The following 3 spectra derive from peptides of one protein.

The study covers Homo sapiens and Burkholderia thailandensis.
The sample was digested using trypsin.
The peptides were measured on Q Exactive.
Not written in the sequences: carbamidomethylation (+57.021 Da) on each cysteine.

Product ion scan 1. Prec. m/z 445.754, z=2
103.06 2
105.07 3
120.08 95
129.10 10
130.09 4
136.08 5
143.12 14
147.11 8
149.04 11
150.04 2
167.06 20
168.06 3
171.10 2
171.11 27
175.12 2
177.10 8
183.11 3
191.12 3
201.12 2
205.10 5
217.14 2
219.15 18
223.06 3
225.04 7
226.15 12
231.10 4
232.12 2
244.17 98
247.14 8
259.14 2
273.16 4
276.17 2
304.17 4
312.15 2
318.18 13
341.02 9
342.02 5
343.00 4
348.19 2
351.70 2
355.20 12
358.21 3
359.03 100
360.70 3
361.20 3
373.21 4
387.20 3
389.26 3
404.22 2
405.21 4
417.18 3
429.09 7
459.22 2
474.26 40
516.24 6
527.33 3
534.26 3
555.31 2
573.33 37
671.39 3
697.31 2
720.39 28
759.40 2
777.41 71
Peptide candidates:
1. LGFVTEPK	high, 99%
Matched peaks: 120.08 imm. F, 129.10 y1-H2O, 130.09 y1-NH3, 143.12 a2, 147.11 y1, 171.11 b2, 177.10 int(GF-CO), 183.11 int(VT-H2O), 201.12 int(VT), 205.10 int(GF), 219.15 int(FV-CO), 226.15 y2-H2O, 231.10 int(TE), 244.17 y2, 247.14 int(FV), 304.17 int(GFV), 318.18 b3, 348.19 int(FVT), 351.70 y6-H2O 2+, 355.20 y3-H2O, 360.70 y6 2+, 373.21 y3, 405.21 int(GFVT), 474.26 y4, 573.33 y5, 720.39 y6, 759.40 y7-H2O, 777.41 y7

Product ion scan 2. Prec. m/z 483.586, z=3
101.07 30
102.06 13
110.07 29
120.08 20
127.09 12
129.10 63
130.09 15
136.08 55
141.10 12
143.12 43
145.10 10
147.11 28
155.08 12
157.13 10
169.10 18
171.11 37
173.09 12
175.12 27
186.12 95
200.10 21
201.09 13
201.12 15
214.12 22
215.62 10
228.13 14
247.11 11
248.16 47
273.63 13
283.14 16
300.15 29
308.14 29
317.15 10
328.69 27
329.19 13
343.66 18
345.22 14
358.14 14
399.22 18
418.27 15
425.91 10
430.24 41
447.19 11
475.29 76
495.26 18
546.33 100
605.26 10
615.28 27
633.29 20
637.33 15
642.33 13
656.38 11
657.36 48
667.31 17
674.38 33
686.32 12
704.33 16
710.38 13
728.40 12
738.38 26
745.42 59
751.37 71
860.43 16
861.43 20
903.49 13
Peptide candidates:
1. VAEVM(ox)SAAQAGGLTK	high, 99%
Matched peaks: 101.07 imm. Q, 102.06 imm. E, 129.10 y1-H2O, 130.09 y1-NH3, 143.12 a2, 147.11 y1, 171.11 b2, 173.09 int(AE-CO), 200.10 int(AQ), 201.09 int(AE), 201.12 y4-NH3 2+, 228.13 int(GGL), 247.11 int(VM(ox)), 248.16 y2, 300.15 b3, 328.69 y7-H2O 2+, 399.22 b4, 418.27 y4, 447.19 int(AEVM(ox)), 475.29 y5, 546.33 y6, 615.28 b6-H2O, 633.29 b6, 656.38 y7-H2O, 657.36 y7-NH3, 674.38 y7, 686.32 b7-H2O, 704.33 b7, 728.40 y8-NH3, 745.42 y8, 903.49 y10

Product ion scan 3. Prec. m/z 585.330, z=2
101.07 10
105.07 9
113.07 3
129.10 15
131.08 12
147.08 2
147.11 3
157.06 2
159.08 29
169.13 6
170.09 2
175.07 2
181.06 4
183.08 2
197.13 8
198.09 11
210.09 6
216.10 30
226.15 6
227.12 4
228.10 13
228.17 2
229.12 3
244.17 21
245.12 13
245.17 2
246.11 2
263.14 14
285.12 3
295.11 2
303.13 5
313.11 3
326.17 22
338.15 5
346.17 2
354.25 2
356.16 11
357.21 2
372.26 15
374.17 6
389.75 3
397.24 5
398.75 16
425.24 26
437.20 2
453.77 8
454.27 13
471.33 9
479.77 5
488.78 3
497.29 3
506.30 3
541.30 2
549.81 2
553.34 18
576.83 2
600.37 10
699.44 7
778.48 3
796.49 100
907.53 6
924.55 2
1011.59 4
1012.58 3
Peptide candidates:
1. ASSQPVEVKPK	high, 99%
Matched peaks: 101.07 imm. Q, 129.10 y1-H2O, 131.08 a2, 147.08 int(SS-CO), 147.11 y1, 157.06 int(SS-H2O), 159.08 b2, 169.13 int(PV-CO), 175.07 int(SS), 197.13 int(PV), 198.09 int(SQ-H2O), 216.10 int(SQ), 226.15 y2-H2O, 228.10 b3-H2O, 228.17 int(VK), 229.12 int(VE), 244.17 y2, 246.11 b3, 285.12 int(SSQ-H2O), 303.13 int(SSQ), 326.17 int(PVE), 346.17 a4, 354.25 y3-H2O, 356.16 b4-H2O, 357.21 int(EVK), 372.26 y3, 374.17 b4, 389.75 y7-H2O 2+, 398.75 y7 2+, 425.24 int(PVEV), 453.77 y8-H2O 2+, 454.27 y8-NH3 2+, 471.33 y4, 497.29 y9-H2O 2+, 506.30 y9 2+, 541.30 y10-NH3 2+, 549.81 y10 2+, 553.34 int(PVEVK), 600.37 y5, 699.44 y6, 778.48 y7-H2O, 796.49 y7, 907.53 y8-NH3, 924.55 y8, 1011.59 y9

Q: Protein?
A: Biopolymer transport ExbD/TolR family protein (C7S16_5176, A0AAW9CU79, Burkholderia thailandensis).

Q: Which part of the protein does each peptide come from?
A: ASSQPVEVKPK (53-63), VAEVMSAAQAGGLTK (116-130), LGFVTEPK (131-138).

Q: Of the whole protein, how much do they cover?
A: covered=34; length=142 residues; coverage=24%